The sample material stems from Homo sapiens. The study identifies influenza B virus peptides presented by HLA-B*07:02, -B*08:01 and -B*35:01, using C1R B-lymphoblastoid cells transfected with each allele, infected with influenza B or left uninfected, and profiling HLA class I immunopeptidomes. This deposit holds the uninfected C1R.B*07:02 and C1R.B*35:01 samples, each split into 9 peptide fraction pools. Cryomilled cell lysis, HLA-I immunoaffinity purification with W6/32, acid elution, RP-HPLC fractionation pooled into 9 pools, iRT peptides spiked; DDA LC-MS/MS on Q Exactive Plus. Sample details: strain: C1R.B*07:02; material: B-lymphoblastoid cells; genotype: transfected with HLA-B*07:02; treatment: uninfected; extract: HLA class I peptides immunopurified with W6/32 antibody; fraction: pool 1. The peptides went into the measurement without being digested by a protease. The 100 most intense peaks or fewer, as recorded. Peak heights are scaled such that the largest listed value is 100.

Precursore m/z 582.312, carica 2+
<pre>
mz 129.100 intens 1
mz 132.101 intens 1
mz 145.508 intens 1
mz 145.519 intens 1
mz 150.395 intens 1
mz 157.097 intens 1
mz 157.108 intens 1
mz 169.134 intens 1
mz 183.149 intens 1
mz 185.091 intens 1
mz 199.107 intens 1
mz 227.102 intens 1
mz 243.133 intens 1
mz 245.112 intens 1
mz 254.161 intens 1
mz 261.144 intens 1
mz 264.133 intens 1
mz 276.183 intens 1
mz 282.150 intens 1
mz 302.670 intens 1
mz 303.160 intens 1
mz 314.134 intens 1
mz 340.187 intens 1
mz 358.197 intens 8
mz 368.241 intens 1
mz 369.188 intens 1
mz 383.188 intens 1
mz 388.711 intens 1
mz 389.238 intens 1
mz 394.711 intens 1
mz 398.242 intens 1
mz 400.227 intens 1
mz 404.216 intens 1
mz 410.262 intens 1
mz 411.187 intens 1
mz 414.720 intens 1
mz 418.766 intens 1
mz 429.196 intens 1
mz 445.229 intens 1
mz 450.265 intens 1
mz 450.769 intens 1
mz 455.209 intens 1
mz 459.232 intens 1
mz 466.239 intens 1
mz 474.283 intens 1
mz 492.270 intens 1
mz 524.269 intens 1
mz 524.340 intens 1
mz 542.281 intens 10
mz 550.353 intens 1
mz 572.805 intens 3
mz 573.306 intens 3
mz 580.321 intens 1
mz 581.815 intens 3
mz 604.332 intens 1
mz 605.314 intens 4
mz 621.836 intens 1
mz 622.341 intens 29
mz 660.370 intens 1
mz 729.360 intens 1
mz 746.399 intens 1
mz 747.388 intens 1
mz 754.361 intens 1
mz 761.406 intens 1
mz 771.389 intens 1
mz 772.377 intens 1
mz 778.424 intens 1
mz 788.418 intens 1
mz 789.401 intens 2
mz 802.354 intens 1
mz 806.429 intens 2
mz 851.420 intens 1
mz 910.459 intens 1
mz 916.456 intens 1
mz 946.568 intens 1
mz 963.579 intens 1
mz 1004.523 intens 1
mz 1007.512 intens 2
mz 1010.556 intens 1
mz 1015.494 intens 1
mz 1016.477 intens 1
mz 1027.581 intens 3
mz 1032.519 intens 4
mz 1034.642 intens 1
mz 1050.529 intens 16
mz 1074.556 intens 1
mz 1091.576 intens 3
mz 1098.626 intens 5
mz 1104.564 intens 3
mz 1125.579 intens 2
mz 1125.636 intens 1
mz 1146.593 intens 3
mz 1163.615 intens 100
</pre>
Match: RPRPDPSPEI - probable, 90%
Formula: C50H82N16O16 | Calculated monoisotopic mass: 1162.6095 Da | Bonds covered: 8 of 9 | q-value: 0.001 | Source protein: NADH dehydrogenase [ubiquinone] 1 alpha subcomplex subunit 8 (NDUFA8, P51970) | Position in protein: 145-154 | Order taken from the database: P4-D5
Peak identities:
* 132.101 = y1
* 261.144 = y2
* 358.197 = y3
* 445.229 = y4
* 542.281 = y5
* 754.361 = y7
* 910.459 = y8
* 1007.512 = y9
* 254.161 = b2
* 410.262 = b3
* 622.341 = b5
* 806.429 = b7
* 1032.519 = b9
* 243.133 = y2-H2O
* 340.187 = y3-H2O
* 524.269 = y5-H2O
* 604.332 = b5-H2O
* 605.314 = b5-NH3
* 302.670 = b5-H2O(2+)
* 303.160 = b5-NH3(2+)
* 788.418 = b7-H2O
* 789.401 = b7-NH3
* 394.711 = b7-H2O(2+)
* 1015.494 = b9-NH3
* 1004.523 = a9
* 573.306 = prec-H2O(2+)
* 1163.615 = prec
* 314.134 = internal SPE
* 369.188 = internal RPD
* 411.187 = internal PSPE
* 466.239 = internal PRPD